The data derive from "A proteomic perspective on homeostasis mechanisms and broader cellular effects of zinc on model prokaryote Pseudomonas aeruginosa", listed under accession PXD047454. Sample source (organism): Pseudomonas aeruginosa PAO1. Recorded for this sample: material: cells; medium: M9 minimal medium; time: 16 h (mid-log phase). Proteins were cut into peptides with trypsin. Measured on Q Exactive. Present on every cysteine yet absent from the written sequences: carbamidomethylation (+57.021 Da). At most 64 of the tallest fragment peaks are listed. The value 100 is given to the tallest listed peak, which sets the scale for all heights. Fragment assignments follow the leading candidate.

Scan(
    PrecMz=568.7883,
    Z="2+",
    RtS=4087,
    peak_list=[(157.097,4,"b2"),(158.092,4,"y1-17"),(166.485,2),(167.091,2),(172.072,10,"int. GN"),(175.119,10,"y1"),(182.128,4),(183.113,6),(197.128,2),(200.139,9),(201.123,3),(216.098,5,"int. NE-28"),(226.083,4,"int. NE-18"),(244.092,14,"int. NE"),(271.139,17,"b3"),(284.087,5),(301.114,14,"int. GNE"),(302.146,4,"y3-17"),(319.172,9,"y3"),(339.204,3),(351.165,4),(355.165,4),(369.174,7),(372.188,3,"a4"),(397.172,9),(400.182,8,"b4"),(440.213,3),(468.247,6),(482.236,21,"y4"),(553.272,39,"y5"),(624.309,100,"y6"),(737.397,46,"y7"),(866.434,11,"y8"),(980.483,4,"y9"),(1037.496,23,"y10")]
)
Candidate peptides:
#1 VGNELAAYSGR: 0.99
Modified residues: none
Elemental formula: C48H77N15O17
Mass error: -0.1 ppm
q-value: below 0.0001
Source protein: Chain-length determining protein (PA0938, Q9I520)
Protein positions: 86-96
Taxon: Pseudomonas aeruginosa